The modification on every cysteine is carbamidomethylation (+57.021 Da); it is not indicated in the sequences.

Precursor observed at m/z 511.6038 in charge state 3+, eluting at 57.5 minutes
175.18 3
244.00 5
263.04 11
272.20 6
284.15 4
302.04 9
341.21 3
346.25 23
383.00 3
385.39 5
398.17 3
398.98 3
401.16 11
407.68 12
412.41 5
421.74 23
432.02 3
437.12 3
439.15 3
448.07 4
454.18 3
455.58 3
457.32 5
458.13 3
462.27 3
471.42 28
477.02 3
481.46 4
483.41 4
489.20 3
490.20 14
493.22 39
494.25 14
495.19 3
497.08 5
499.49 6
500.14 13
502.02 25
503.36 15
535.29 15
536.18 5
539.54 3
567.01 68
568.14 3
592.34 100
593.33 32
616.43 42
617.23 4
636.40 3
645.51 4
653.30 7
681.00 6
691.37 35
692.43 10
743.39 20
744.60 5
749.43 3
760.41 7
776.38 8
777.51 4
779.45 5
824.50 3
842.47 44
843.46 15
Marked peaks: 535.29 y4 | 592.34 y5 +G | 691.37 y6 +V | 346.25 y6(2+) | 567.01 y10(2+) | 616.43 y11(2+) +V | 681.00 y12(2+) +E | 302.04 b3 +N(deam)GE | 401.16 b4 +V | 500.14 b5 +V | 743.39 b7 +DK | 842.47 b8 +V | 421.74 b8(2+) | 471.42 b9(2+) +V | 645.51 b12(2+) +GYQ | 536.18 y4 iso1 | 593.33 y5 iso1 | 692.43 y6 iso1 | 843.46 b8 iso1
Potential peptides:
1. N(deam)GEVVDKVVGYQPK (prob. 95%)
Modifications: deamidation on N1; Formula: C68H109N17O23; Theoretical neutral mass: 1531.7882 Da; Precursor mass error: +0.9 ppm; Matched intensity: 64%; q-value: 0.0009; Species: Thermaerobacillus caldiproteolyticus; Order not fixed by the main ion series: N1-G2, D6-K7, Y11-Q12, P13-K14

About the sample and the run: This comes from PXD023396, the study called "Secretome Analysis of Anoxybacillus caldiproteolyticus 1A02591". The sample was obtained from Thermaerobacillus caldiproteolyticus. Conditions of this sample: strain: 1A02591; material: culture supernatant (secretome); medium: casein medium (0.3% casein, 0.2% yeast extract, artificial seawater, pH 7.5); time: 12 h growth at 55°C; extract: TCA/acetone precipitated proteins, trypsin digest; genome: JAEILW000000000. Protease used: trypsin. These are CID spectra acquired on LTQ Orbitrap Elite. Fragment tolerance: 0.5 m/z.